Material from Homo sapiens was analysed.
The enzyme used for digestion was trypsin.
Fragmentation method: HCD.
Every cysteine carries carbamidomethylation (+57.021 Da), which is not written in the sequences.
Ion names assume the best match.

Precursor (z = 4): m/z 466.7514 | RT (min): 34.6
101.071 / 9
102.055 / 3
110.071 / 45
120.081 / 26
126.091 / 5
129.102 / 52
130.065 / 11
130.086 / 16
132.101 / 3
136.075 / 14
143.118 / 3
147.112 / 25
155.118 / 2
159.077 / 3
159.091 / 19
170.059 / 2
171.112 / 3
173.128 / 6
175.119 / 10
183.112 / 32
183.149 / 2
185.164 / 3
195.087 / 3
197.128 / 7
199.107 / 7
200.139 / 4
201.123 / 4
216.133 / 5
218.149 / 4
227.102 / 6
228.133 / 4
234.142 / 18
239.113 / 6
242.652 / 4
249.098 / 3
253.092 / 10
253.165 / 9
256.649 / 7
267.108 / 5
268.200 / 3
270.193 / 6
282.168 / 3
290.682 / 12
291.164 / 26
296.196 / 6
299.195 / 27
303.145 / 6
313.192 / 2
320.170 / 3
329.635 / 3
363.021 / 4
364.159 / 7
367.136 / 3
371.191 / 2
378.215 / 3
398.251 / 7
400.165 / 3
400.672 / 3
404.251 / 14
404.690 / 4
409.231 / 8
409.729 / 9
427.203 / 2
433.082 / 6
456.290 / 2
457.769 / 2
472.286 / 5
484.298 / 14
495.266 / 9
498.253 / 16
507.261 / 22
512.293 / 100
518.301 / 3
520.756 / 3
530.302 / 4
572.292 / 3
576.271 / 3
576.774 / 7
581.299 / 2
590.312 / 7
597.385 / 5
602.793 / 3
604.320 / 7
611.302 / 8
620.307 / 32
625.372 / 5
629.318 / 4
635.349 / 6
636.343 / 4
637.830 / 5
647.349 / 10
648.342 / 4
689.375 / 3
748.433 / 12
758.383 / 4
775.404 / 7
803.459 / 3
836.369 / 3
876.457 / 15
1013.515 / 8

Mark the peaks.
Imm-Q (101.071) | Imm-E (102.055) | Imm-H (110.071) | y1-H2O (129.102) | y1-NH3 (130.086) | internal LG-CO (143.118) | y1 (147.112) | Imm-W (159.091) | internal LG (171.112) | internal PE-CO (199.107) | internal NL-CO (200.139) | y2-H2O (216.133) | internal PE (227.102) | internal NL (228.133) | y2 (234.142) | internal HT (239.113) | internal EH-H2O (249.098) | b2-NH3 (253.165) | b4++ (256.649) | internal EH (267.108) | b2 (270.193) | y3 (291.164) | b5++ (313.192) | internal PEH (364.159) | b3 (398.251) | y4 (404.251) | a4 (484.298) | b4-NH3 (495.266) | y9-H2O++ (498.253) | y9++ (507.261) | b4 (512.293) | a5 (597.385) | y11-H2O++ (611.302) | y11++ (620.307) | b5 (625.372) | b11-NH3++ (629.318) | b11++ (637.830) | y6 (647.349) | y7-NH3 (758.383) | y7 (775.404) | y8 (876.457) | y9 (1013.515)

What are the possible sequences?
#1 IRQNLPEHTQGWLGSK | 99%

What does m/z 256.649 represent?
Peak at m/z 256.649, assigned b4++: the first 4 residues (IRQN), charge 2+.

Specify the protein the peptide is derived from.
Protein FAM209A (FAM209A, Q5JX71), residues 44 to 59 (other genes whose proteins hold it: 1).